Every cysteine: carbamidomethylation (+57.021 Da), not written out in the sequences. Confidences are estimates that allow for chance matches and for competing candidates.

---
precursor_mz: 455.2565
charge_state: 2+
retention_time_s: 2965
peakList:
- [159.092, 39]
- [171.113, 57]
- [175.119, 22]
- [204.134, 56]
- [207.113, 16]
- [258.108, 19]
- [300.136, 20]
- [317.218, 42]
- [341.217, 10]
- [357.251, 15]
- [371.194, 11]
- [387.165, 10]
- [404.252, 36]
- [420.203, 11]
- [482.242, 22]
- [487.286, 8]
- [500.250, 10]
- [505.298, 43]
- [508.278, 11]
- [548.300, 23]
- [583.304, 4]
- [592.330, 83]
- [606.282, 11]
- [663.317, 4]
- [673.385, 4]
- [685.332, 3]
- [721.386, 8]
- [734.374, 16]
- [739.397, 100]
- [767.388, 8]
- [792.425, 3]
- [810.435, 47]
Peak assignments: y2 = 204.134 | y3 = 317.218 | y4 = 404.252 | y5 = 505.298 | y6 = 592.330 | y7 = 739.397 | y8 = 810.435 | b2 = 171.113 | y5-H2O = 487.286 | y7-H2O = 721.386 | y8-H2O = 792.425
Candidates:
#1 VAFSTSLGK (confidence 99%)
Molecular formula: C41H68N10O13
Calculated mass: 908.4967 Da
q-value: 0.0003
Source protein: Complement C1q-like protein 2 (LOC106568124, A0A1S3LRM2)
Location: 135-143
Organism: Salmo salar

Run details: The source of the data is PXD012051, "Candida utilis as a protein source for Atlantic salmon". Derived from Salmo salar. Sample details: material: blood plasma. Peptides were produced with trypsin as the protease. Data acquired on Q Exactive.